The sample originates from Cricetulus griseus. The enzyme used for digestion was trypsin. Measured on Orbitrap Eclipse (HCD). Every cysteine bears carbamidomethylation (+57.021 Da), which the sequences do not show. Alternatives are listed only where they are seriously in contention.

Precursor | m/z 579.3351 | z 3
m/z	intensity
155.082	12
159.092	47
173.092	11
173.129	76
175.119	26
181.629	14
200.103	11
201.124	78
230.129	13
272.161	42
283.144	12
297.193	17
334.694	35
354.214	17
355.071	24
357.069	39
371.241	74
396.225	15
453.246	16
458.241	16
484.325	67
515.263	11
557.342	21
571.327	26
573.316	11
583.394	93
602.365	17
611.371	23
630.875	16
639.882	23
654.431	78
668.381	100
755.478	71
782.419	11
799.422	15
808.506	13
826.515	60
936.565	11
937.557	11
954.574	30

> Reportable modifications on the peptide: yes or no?
Nope.

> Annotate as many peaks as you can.
175.119 -> y1 +R, 371.241 -> y3 +PV, 484.325 -> y4 +L, 583.394 -> y5 +V, 654.431 -> y6 +A, 755.478 -> y7 +T, 826.515 -> y8 +A, 954.574 -> y9 +Q, 611.371 -> y12²⁺ +PGL, 639.882 -> y13²⁺ +G, 201.124 -> b2 +SL, 272.161 -> b3 +A, 458.241 -> b4 +W, 515.263 -> b5 +G, 782.419 -> b8 +PGL, 354.214 -> y3-NH3, 808.506 -> y8-H2O, 936.565 -> y9-H2O, 937.557 -> y9-NH3, 602.365 -> y12-H2O²⁺, 630.875 -> y13-H2O²⁺, 173.129 -> a2, 155.082 -> int(GP), 173.092 -> int(AT), 200.103 -> int(QA), 396.225 -> int(PGLQ), 159.092 -> immonium W

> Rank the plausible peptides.
SLAWGPGLQATAVLPVR
Conf.: high